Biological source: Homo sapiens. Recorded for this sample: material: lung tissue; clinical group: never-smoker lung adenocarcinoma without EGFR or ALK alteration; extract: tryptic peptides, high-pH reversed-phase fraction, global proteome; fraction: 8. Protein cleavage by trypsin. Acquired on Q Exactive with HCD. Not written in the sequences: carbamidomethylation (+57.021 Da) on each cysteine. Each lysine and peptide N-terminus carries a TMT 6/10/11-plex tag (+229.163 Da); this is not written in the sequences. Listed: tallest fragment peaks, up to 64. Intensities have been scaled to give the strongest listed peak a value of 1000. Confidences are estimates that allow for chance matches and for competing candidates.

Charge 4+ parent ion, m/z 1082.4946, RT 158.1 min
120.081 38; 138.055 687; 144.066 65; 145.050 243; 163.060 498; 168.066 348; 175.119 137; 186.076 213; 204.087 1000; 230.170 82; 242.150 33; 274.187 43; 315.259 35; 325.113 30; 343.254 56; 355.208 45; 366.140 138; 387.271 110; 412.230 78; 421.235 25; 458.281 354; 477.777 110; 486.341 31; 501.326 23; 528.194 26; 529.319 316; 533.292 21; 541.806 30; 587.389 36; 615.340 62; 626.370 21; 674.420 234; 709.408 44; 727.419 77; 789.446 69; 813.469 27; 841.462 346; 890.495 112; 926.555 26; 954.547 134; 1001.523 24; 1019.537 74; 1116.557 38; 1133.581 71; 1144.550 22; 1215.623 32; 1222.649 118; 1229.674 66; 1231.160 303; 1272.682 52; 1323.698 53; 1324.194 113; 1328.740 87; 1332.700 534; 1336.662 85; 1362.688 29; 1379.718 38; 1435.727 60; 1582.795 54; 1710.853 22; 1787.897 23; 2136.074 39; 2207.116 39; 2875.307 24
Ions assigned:
  175.119 y1
  274.187 y2
  387.271 y3
  486.341 y4
  587.389 y5
  674.420 y6
  789.446 y7
  890.495 y8
  1019.537 y9
  1133.581 y10
  1379.718 y12
  343.254 b1
  458.281 b2
  529.319 b3
  626.370 b4
  727.419 b5
  841.462 b6
  954.547 b7
  1229.674 b9
  1328.740 b10
  1787.897 b14
  1001.523 y9-H2O
  1116.557 y10-NH3
  1215.623 y11-NH3
  1362.688 y12-NH3
  709.408 b5-H2O
  315.259 a1
  501.326 a3
  813.469 a6
  926.555 a7
  138.055 HexNAc fragment
  144.066 HexNAc fragment
  168.066 HexNAc-2H2O
  186.076 HexNAc-H2O
  204.087 HexNAc
  366.140 HexHexNAc
  528.194 Hex2HexNAc
  1231.160 Y0(2+)
  1332.700 Y1(2+)
  242.150 int(LQ)
  120.081 imm. F
  230.170 whole tag
Best hit: LDAPTNLQFVN[Glycan:HexNAc2Hex9]ETDSTVLVR isolated at M+1
Confidence: very likely
Other possibilities: none
Modified residues: an N-glycan of composition HexNAc2Hex9 on N11
Molecular formula: C175[13C]4H294N29[15N]O91
Monoisotopic mass: 4324.9405 Da
Bond coverage: 19 of 19
From protein: Fibronectin (FN1, P02751)
Location: 997-1016
Protein's organism: Homo sapiens
Neutral mass: 4325.949 Da (M+1 peak)